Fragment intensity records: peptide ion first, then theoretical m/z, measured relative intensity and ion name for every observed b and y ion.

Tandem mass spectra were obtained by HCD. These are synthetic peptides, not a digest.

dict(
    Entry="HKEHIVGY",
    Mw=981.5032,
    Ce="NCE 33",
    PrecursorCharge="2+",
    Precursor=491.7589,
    peak_list=[(323.177,100,"b5 2+"),(372.711,79,"b6 2+"),(182.081,50,"y1"),(239.103,49,"y2"),(645.347,42,"b5"),(532.263,38,"b4"),(266.635,25,"b4 2+"),(401.222,24,"b7 2+"),(744.415,18,"b6"),(266.161,17,"b2"),(338.171,13,"y3"),(395.204,10,"b3"),(845.452,9,"y7"),(717.357,6,"y6")]
)

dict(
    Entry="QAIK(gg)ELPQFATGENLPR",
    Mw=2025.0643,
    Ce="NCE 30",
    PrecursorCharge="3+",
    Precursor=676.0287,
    peak_list=[(786.410,100,"y7"),(857.448,85,"y8"),(685.363,70,"y6"),(1004.516,62,"y9"),(615.317,33,"y11 2+"),(272.172,21,"y2"),(499.299,18,"y4"),(797.452,16,"b6"),(628.341,14,"y5"),(1229.627,13,"y11"),(200.103,11,"b2"),(313.187,10,"b3"),(1132.575,10,"y10"),(393.709,6,"y7 2+"),(175.119,5,"y1"),(511.785,5,"b8 2+"),(684.367,5,"b5"),(1022.563,5,"b8"),(385.256,4,"y3"),(429.227,4,"y8 2+"),(585.319,4,"b9 2+"),(447.756,3,"b7 2+"),(671.859,3,"y12 2+"),(620.838,2,"b10 2+"),(894.504,2,"b7"),(913.992,2,"y15 2+")]
)

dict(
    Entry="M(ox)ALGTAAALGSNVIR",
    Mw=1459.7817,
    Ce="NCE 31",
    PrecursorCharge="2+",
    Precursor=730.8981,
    peak_list=[(1129.632,100,"y12"),(900.526,67,"y9"),(219.080,61,"b2"),(332.164,56,"b3"),(645.368,54,"y6"),(829.489,52,"y8"),(971.563,51,"y10"),(758.452,38,"y7"),(1072.611,25,"y11"),(1242.716,25,"y13"),(175.119,9,"y1"),(588.346,8,"y5"),(389.185,5,"b4"),(288.203,4,"y2"),(490.233,4,"b5"),(501.314,4,"y4"),(387.271,3,"y3"),(561.270,3,"b6"),(632.307,3,"b7"),(703.344,3,"b8"),(1313.754,3,"y14")]
)

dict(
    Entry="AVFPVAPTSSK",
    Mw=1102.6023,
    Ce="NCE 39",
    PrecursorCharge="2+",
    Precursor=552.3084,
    peak_list=[(519.277,100,"y5"),(590.314,76,"y6"),(786.436,43,"y8"),(393.721,36,"y8 2+"),(171.113,35,"b2"),(689.383,35,"y7"),(321.177,19,"y3"),(422.225,11,"y4"),(147.113,6,"y1"),(234.145,6,"y2"),(415.234,6,"b4"),(933.504,5,"y9"),(467.256,3,"y9 2+")]
)

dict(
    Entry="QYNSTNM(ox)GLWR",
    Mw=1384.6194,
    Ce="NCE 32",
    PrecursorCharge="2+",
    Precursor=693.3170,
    peak_list=[(1094.505,100,"y9"),(531.304,94,"y4"),(175.119,85,"y1"),(361.198,85,"y2"),(980.462,77,"y8"),(792.382,65,"y6"),(893.430,50,"y7"),(678.339,40,"y5"),(292.129,25,"b2"),(406.172,19,"b3"),(474.282,12,"y3"),(1257.568,12,"y10"),(447.219,6,"y7 2+")]
)

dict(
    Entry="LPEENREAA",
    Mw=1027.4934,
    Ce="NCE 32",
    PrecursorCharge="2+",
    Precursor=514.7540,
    peak_list=[(458.212,100,"y8 2+"),(818.364,32,"y7"),(915.417,23,"y8"),(689.321,18,"y6"),(560.279,7,"y5"),(211.144,4,"b2"),(470.230,2,"b8 2+"),(161.092,1,"y2"),(340.187,1,"b3"),(434.712,1,"b7 2+")]
)